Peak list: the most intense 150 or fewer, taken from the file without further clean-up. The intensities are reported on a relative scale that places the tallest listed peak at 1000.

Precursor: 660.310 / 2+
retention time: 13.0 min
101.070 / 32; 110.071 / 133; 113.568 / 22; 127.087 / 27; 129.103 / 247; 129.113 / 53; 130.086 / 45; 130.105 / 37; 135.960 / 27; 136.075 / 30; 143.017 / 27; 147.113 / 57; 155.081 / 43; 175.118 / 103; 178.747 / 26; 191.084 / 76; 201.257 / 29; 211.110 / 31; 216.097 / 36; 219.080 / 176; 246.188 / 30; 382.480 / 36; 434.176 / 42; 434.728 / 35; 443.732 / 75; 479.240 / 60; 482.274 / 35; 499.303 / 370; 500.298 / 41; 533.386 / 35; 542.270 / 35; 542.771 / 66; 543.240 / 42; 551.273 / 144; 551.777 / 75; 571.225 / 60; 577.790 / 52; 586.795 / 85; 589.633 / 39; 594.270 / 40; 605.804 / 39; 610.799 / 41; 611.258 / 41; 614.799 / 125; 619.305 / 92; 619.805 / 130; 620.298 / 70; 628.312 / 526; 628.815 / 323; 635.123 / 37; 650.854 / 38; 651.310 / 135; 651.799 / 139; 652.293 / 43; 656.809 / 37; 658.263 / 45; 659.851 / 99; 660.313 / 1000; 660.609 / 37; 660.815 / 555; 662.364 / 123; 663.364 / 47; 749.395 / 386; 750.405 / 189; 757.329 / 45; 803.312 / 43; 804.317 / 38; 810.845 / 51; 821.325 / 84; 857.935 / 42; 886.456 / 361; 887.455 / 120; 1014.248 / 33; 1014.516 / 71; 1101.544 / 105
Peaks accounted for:
101.07: Imm-Q
110.07: Imm-H
129.11: Imm-R
136.08: Imm-Y
155.08: b(2)-CH4SO
175.12: y(1)
191.08: a(2)
216.10: internal-SQ
219.08: b(2)
434.18: b(4)
434.73: y(7)-H2O²⁺
443.73: y(7)²⁺
482.27: y(4)-NH3
499.30: y(4)
542.27: y(9)-H2O²⁺
542.77: y(9)-NH3²⁺
551.27: y(9)²⁺
551.78: y(9)²⁺ iso1
571.23: b(5)
577.79: y(10)-H2O²⁺
586.80: y(10)²⁺
628.31: p-CH4SO²⁺
628.82: p-CH4SO²⁺ iso1
651.31: p-H2O²⁺
651.80: p-NH3²⁺
658.26: b(6)
660.31: p²⁺
660.82: p²⁺ iso1
662.36: y(5)
663.36: y(5) iso1
749.40: y(6)
757.33: b(7)-CH4SO
803.31: b(7)-H2O
804.32: b(7)-H2O iso1
821.33: b(7)
886.46: y(7)
887.46: y(7) iso1
1014.52: y(8)
1101.54: y(9)
ID: M(ox)ASQHSYPLNR
Assignment confidence: 0.99
Other candidates: nothing close
PTMs: oxidation on M1 | Molecular formula: C55H86N18O18S | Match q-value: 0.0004 | Protein: Protein chibby homolog 2 (CBY2, Q8NA61) | Residues: 84-94 | Observed mass: 1318.605 Da | Order not fixed by the main ion series: P8-N10

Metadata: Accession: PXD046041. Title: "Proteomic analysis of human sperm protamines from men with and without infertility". The sample is from Homo sapiens. Recorded for this sample: material: sperm; extract: acid-extracted protamines, gel bands of protamine 1 and 2. The protein sample was treated with trypsin for digestion. Instrument: Orbitrap Fusion Lumos.